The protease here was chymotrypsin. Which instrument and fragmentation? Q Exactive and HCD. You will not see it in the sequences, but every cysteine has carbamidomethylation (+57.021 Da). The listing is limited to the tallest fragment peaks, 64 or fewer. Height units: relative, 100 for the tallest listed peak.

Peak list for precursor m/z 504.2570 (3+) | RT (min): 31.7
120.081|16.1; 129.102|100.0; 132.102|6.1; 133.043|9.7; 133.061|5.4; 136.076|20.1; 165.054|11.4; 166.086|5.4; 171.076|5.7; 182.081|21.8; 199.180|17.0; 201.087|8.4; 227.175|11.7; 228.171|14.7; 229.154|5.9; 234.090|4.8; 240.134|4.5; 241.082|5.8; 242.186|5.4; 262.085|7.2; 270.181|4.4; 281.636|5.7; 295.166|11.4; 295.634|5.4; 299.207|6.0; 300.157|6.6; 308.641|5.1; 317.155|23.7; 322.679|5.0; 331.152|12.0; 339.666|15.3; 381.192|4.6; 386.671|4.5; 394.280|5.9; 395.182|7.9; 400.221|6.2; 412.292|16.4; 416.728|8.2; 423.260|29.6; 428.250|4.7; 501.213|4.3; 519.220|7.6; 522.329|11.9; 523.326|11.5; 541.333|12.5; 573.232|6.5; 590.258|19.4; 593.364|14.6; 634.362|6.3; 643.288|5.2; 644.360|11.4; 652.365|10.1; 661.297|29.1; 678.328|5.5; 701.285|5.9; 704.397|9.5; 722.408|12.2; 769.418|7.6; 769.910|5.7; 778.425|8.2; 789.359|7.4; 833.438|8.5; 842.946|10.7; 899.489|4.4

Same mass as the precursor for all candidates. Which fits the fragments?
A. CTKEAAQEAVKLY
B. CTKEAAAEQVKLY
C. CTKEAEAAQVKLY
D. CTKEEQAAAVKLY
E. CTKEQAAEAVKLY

Answer: A
The b and y ions that match come to 14 for A, 10 for B, 8 for C, 7 for D and 10 for E.

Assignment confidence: 99%
Assignments:
* 423.260 = y3
* 661.297 = b6
* 182.081 = y1
* 136.076 = imm Y
* 590.258 = b5
* 412.292 = int. AVKL
* 593.364 = y5
* 722.408 = y6
* 331.152 = b6(2+)
* 522.329 = y4
* 295.166 = y2
* 133.043 = a1
* 704.397 = y6-18
* 833.438 = y7-17
* 416.728 = y7-18(2+)
* 395.182 = b7(2+)
* 519.220 = b4
* 789.359 = b7
* 262.085 = b2
* 300.157 = int. EAV
* 573.232 = b5-17
* 400.221 = int. KEAA
* 299.207 = int. AVK
* 295.634 = b5(2+)
* 643.288 = b6-18
* 234.090 = a2
* 428.250 = int. EAVK
* 386.671 = b7-17(2+)
* 501.213 = b4-18